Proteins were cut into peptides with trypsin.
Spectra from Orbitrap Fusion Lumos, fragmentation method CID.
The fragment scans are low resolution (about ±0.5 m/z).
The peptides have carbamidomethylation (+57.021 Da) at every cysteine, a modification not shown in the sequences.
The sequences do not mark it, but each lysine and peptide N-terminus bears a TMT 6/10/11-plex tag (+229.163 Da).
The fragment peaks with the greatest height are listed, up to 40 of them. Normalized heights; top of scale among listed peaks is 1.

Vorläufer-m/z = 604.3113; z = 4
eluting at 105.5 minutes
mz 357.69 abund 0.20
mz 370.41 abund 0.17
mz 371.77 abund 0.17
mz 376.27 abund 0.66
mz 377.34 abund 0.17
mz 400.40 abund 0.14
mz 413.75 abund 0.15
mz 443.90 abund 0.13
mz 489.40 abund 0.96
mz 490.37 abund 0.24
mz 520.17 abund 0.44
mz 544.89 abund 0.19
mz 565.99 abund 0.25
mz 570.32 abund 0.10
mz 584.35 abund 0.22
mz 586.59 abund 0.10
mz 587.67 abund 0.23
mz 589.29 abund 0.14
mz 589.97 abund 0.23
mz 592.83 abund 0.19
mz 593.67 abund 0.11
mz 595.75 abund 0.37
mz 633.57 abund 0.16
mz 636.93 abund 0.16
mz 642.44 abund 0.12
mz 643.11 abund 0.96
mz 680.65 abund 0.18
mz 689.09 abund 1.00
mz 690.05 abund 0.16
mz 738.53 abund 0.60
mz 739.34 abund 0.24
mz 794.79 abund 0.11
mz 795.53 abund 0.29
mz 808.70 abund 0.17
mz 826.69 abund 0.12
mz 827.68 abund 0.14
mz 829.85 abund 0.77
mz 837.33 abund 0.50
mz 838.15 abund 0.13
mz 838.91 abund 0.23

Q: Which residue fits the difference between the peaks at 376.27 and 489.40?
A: A difference of 113.13 is observed; it matches leucine or isoleucine (L/I), residue mass 113.08.

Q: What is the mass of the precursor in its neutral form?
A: Neutral mass: 2413.216 Da; formula: (m/z − 1.00728) × 4.

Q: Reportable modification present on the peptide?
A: No.

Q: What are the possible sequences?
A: CNTHGSEDMDVISHLIK
Posterior probability: 0.99
Alternative assignments: none found

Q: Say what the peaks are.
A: 376.27 (y1+) | 489.40 (y2+) | 370.41 (y4++) | 826.69 (y5+) | 520.17 (y7++) | 643.11 (y9++) | 808.70 (y12++) | 837.33 (y13++) | 371.77 (b4++) | 400.40 (b5++) | 443.90 (b6++) | 565.99 (b8++) | 689.09 (b10++) | 738.53 (b11++) | 794.79 (b12++) | 377.34 (y1+ 13C) | 490.37 (y2+ 13C)

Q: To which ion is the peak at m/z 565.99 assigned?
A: Identity of m/z 565.99: b8++ - the first 8 residues (CNTHGSED), charge 2+.

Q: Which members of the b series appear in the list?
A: b4, b5, b6, b8, b10, b11 and b12.

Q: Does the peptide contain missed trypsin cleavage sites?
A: The peptide contains none.